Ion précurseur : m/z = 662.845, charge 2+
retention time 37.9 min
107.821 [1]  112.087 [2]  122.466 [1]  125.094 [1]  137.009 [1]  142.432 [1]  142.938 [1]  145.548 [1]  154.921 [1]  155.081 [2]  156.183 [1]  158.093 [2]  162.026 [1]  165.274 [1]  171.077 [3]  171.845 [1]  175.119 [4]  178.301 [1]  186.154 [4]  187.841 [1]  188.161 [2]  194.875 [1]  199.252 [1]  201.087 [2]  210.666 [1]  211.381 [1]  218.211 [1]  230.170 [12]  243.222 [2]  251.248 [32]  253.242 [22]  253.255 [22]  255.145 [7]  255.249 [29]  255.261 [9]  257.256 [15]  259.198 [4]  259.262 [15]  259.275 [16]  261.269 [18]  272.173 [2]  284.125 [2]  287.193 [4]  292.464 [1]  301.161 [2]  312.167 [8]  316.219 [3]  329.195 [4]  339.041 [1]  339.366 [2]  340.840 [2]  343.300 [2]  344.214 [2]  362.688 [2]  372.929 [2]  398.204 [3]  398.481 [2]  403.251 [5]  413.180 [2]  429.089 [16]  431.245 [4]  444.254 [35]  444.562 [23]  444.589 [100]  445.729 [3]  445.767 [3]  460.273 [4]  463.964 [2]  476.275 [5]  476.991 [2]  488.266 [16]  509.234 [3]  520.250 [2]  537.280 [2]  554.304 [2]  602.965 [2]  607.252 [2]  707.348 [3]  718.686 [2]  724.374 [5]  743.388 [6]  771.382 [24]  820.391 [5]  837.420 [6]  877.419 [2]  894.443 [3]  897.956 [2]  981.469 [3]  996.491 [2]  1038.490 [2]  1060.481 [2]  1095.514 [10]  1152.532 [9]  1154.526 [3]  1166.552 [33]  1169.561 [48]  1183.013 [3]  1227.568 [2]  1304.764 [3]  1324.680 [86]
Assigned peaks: y(1) +R 175.12 | y(2) +P 272.17 | y(3) +G 329.20 | y(5) +PQ 554.30 | y(7) +P(+15.99)G 724.37 | y(7)^2 362.69 | y(8) +P(+15.99) 837.42 | y(9) +G 894.44 | y(10) +S 981.47 | y(11) +G 1038.49 | b(1) +(+229.16)-G 287.19 | b(2) +G 344.21 | b(3) +S 431.25 | b(4) +G 488.27 | b(7) +P(+15.99)P(+15.99)G 771.38 | b(9) +PQ 996.49 | y(1)-NH3 158.09 | y(2)-NH3 255.15 | y(3)-NH3 312.17 | y(5)-NH3 537.28 | y(7)-NH3 707.35 | y(8)-NH3 820.39 | y(9)-NH3 877.42 | a(1) 259.20 | a(2) 316.22 | a(3) 403.25 | a(4) 460.27 | a(7) 743.39 | precursor 1324.68 | Imm-R-NH3 112.09 | tag ion 230.17
Ranked matches:
  (+229.16)-GGSGP(+15.99)P(+15.99)GPQGPR: 75%
  other: 25%

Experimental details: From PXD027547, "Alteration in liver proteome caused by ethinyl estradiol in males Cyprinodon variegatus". Species sampled: Cyprinodon variegatus. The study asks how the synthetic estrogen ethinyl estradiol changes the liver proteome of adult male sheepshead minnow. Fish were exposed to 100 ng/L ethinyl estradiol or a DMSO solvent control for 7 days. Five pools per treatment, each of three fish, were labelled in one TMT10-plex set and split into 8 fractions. Recorded for this sample: run type: fraction series; material: liver; sex: male; TMT mix: 5 ethinyl estradiol 100 ng/L pools and 5 solvent control (DMSO) pools; time: 7 days exposure. Cleaved with trypsin. Acquisition instrument: LTQ Orbitrap Elite.